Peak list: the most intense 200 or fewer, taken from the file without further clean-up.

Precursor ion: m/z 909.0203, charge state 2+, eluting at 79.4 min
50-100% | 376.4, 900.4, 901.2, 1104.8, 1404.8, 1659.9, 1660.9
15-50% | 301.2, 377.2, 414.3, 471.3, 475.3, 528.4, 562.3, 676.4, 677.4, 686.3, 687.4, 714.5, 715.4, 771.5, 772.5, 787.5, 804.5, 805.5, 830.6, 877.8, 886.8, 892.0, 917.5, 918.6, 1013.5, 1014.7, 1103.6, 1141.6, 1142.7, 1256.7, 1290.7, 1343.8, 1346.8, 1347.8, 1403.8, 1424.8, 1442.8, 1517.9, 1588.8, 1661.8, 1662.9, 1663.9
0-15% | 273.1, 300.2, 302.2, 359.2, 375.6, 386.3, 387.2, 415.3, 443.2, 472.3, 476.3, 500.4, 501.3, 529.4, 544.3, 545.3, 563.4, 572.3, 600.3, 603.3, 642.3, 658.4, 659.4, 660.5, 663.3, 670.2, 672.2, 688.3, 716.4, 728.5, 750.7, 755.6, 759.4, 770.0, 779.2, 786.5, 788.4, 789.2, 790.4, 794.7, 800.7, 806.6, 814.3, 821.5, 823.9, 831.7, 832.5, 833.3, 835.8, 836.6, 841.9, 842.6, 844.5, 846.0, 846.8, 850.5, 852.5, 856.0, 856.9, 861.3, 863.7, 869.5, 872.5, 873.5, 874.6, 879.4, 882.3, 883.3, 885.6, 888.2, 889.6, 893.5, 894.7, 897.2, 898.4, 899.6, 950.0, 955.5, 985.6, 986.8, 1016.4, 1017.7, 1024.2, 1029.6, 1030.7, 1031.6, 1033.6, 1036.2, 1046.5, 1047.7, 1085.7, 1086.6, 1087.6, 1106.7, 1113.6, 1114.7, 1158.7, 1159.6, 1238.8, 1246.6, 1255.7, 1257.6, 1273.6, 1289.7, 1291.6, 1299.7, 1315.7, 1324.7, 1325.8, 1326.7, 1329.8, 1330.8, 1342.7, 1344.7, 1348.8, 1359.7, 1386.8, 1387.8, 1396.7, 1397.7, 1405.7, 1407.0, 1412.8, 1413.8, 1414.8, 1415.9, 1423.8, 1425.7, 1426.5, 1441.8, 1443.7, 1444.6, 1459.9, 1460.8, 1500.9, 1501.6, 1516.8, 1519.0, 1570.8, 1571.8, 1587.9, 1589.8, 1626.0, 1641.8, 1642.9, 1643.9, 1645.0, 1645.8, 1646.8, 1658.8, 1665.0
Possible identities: {"(tmt)-ALGGWGELQNSVK(tmt)": 0.99}
Mods: a TMT 6/10/11-plex tag on the N-terminus and a TMT 6/10/11-plex tag on K13
Elemental formula: C76[13C]8H135N19[15N]2O23
Calculated monoisotopic mass: 1816.0249 Da
Error: +0.6 ppm
Backbone bonds with an ion: 12 of 12
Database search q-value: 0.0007
From protein: Leukotriene A-4 hydrolase (LTA4H, P09960)
Position in protein: 343-355
Precursor neutral mass: 1816.026 Da
Peptide ends: one end was not made by the enzyme
Order taken from the database: none
Ion assignments: 273.1 [a1] | 301.2 [b1] | 359.2 [y1-NH3] | 376.4 [y1] | 377.2 [y1+i] | 386.3 [a2] | 414.3 [b2] | 415.3 [b2+i] | 443.2 [a3] | 471.3 [b3] | 472.3 [b3+i] | 475.3 [y2] | 476.3 [y2+i] | 528.4 [b4] | 529.4 [b4+i] | 562.3 [y3] | 563.4 [y3+i] | 659.4 [y4-NH3] | 660.5 [y4-NH3+i] | 676.4 [y4] | 677.4 [y4+i] | 714.5 [b5] | 771.5 [b6] | 786.5 [y5-H2O] | 787.5 [y5-NH3] | 788.4 [y5-NH3+i] | 804.5 [y5] | 872.5 [a7] | 900.4 [p-H2O²⁺] | 917.5 [y6] | 1013.5 [b8] | 1029.6 [y7-NH3] | 1046.5 [y7] | 1086.6 [y8-NH3] | 1103.6 [y8] | 1113.6 [a9] | 1141.6 [b9] | 1255.7 [b10] | 1289.7 [y9] | 1324.7 [b11-H2O] | 1329.8 [y10-NH3] | 1330.8 [y10-NH3+i] | 1342.7 [b11] | 1346.8 [y10] | 1386.8 [y11-NH3] | 1387.8 [y11-NH3+i] | 1403.8 [y11] | 1413.8 [a12] | 1423.8 [b12-H2O] | 1424.8 [b12-NH3] | 1425.7 [b12-NH3+i] | 1441.8 [b12] | 1516.8 [y12]

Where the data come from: organism=Homo sapiens. Conditions of this sample: material: bronchoalveolar lavage fluid supernatant; mixed groups: active TB pretreatment and end of treatment in one TMT set; extract: albumin and IgG depleted, C18 StageTip fractionated peptides; fraction: fraction 7. Digestion was done with trypsin. Fragmentation was carried out by CID, with Orbitrap Fusion Lumos as the instrument. Fragment masses are of low resolution, good to about 0.5 m/z.